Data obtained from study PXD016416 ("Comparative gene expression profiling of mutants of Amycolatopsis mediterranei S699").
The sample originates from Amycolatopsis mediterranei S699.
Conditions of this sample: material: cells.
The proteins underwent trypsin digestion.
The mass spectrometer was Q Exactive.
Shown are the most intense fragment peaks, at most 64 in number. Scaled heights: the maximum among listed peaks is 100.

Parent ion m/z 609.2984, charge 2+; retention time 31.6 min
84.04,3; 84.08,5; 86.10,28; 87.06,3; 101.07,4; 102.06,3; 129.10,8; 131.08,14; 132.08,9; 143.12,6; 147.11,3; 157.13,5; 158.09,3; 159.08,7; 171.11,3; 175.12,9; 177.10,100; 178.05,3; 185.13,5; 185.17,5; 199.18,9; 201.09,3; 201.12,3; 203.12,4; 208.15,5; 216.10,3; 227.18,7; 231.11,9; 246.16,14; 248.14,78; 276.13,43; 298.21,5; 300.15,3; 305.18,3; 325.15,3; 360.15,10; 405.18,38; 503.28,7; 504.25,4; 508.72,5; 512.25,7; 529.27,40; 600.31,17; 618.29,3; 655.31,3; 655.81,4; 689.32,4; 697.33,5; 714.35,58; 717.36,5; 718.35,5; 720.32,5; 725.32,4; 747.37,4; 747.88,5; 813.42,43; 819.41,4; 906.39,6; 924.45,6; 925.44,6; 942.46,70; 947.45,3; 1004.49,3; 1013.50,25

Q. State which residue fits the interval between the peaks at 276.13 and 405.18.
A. Taking the difference yields 129.05, in agreement with glutamate (E), residue mass 129.04.

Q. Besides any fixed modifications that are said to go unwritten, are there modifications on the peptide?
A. Yes, the peptide is modified: carbamidomethylation on the N-terminus.

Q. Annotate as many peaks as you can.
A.
* 175.12 = y1 +R
* 246.16 = y2 +A
* 529.27 = y5 +PGE
* 600.31 = y6 +A
* 714.35 = y7 +N
* 813.42 = y8 +V
* 942.46 = y9 +E
* 1013.50 = y10 +A
* 276.13 = b2 +[Carbamidomethyl]-FA
* 405.18 = b3 +E
* 504.25 = b4 +V
* 689.32 = b6 +NA
* 158.09 = y1-17
* 512.25 = y5-17
* 697.33 = y7-17
* 924.45 = y9-18
* 925.44 = y9-17
* 177.10 = a1
* 248.14 = a2
* 201.09 = internal-AE
* 300.15 = internal-AEV
* 84.04 = E-18 immonium
* 87.06 = N immonium
* 102.06 = E immonium

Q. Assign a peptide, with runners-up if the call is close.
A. [Carbamidomethyl]-FAEVNAPGEAR
Est. probability: 85%

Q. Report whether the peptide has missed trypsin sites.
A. No, none.

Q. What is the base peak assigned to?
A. Identity of m/z 177.10: a1 - the first residue (F), charge 1+, minus CO.

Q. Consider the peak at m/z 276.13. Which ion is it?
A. Peak m/z 276.13 -> b2: the first 2 residues (FA), charge 1+.

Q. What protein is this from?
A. Alkyl hydroperoxide reductase E (RAM_10750, A0A9R0NU11), residues 130 to 140.